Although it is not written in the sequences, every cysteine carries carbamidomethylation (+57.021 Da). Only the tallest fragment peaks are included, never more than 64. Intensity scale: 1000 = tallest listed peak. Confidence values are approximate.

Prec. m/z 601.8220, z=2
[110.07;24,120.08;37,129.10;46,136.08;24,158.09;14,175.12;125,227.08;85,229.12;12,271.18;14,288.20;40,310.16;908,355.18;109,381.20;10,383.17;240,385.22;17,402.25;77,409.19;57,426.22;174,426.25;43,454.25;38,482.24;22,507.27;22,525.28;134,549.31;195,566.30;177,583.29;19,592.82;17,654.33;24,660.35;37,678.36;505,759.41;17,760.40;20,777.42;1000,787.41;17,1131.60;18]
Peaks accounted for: y6 (777.42) | y5 (678.36) | y4 (549.31) | y7++ (566.30) | b2 (426.22) | b3 (525.28) | y1 (175.12) | y3 (402.25) | b2-NH3 (409.19) | K[+226.0776]V-CO internal (426.25) | y2 (288.20) | K[+226.0776]V internal (454.25) | y5-H2O (660.35) | immonium F (120.08) | b4 (654.33) | b3-H2O (507.27) | y6-NH3 (760.40) | K[+226.0776]VE internal (583.29) | y7 (1131.60) | y6-H2O (759.41) | y3-NH3 (385.22) | precursor-H2O++ (592.82) | y2-NH3 (271.18) | y1-NH3 (158.09) | VE internal (229.12)
Sequence: AK[+226.0776]VEFNIR
Match probability: 90%
Mods: biotinylation on K2
Formula: C54H87N15O14S
Theoretical neutral mass: 1201.6278 Da
Share of listed intensity explained: 66%
Organism: Homo sapiens
Precursor neutral mass: 1201.629 Da
Residues the ladder does not order: none

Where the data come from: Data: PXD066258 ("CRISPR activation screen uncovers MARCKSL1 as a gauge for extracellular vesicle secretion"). The analysed material came from Homo sapiens. TurboID streptavidin pull-down gel bands; reduction, alkylation, in-gel trypsin digestion. The enzyme used for digestion was trypsin. Fragmentation: HCD.